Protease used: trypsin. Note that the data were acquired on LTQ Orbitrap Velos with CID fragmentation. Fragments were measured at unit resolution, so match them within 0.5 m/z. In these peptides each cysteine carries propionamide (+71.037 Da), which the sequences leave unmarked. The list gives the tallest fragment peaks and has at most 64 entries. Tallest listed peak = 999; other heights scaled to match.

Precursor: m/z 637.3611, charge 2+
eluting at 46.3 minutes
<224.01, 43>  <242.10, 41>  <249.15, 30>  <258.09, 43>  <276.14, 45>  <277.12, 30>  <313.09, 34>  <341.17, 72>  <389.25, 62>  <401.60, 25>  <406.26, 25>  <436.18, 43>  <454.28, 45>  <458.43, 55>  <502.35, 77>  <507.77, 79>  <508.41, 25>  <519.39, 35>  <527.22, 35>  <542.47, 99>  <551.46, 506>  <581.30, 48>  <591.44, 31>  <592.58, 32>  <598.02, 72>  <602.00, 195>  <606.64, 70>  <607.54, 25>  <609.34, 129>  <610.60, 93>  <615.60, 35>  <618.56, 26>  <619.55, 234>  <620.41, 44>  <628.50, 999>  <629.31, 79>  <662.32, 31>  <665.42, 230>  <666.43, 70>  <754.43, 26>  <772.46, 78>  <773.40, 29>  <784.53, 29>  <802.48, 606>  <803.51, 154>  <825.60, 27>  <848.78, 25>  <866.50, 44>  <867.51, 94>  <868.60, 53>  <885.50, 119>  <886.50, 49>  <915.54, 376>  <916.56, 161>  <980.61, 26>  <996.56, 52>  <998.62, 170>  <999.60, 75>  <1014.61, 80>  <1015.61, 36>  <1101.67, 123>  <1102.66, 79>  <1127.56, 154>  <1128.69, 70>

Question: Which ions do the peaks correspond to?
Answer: y2 (276.14); y3 (389.25); y4 (502.35); y5 (665.42); y6 (802.48); y7 (915.54); y7^2 (458.43); y8 (1014.61); y9 (1101.67); y9^2 (551.46); y10^2 (602.00); b6 (609.34); b7 (772.46); b8 (885.50); b9 (998.62); b10 (1127.56); y2-H2O (258.09); y6-H2O (784.53); y8-H2O (996.56); y9-H2O^2 (542.47); b3-H2O (242.10); b4-H2O (341.17); b5-H2O (454.28); b6-H2O (591.44); b7-H2O (754.43); b8-H2O (867.51); b9-H2O (980.61); p-H2O^2 (628.50); y5+i (666.43); b7+i (773.40); y6+i (803.51); b8-H2O+i (868.60); b8+i (886.50); y7+i (916.56); b9+i (999.60); y8+i (1015.61); y9+i (1102.66); b10+i (1128.69)

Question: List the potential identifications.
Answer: ATSVLHYLIEK [99%]

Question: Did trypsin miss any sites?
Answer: The peptide contains none.

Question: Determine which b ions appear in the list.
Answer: b6, b7, b8, b9 and b10.